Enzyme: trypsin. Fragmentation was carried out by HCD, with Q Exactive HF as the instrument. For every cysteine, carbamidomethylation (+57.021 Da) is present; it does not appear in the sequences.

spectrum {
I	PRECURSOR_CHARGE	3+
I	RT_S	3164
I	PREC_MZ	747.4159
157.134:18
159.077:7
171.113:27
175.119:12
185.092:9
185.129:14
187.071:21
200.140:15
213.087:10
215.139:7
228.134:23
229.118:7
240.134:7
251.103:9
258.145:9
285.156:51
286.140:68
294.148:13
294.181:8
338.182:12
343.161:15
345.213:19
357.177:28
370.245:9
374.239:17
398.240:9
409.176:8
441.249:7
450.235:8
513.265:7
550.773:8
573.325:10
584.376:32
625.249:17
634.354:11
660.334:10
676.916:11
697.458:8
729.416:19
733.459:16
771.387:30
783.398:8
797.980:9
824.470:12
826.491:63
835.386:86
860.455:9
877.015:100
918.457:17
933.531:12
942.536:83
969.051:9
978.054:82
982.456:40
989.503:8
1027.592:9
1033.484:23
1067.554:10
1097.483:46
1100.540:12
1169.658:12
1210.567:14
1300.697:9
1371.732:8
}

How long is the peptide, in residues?
22 residues in total.

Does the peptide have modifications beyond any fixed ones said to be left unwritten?
No, none.

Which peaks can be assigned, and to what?
159.077 a(2)
171.113 int VA
187.071 b(2)
215.139 int IT
228.134 int IGG
229.118 int EV
258.145 a(3)
286.140 b(3)
357.177 b(4)
374.239 y(4)
584.376 y(6)
676.916 y(13)++
697.458 y(7)
733.459 y(14)++
797.980 y(15)++
826.491 y(16)++
877.015 y(17)++
933.531 y(18)-H2O++
942.536 y(18)++
969.051 y(19)-H2O++
978.054 y(19)++
1027.592 y(20)++

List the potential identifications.
ADVAMTGEITLRGEVLPIGGLK - 0.99

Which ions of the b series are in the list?
b2, b3 and b4.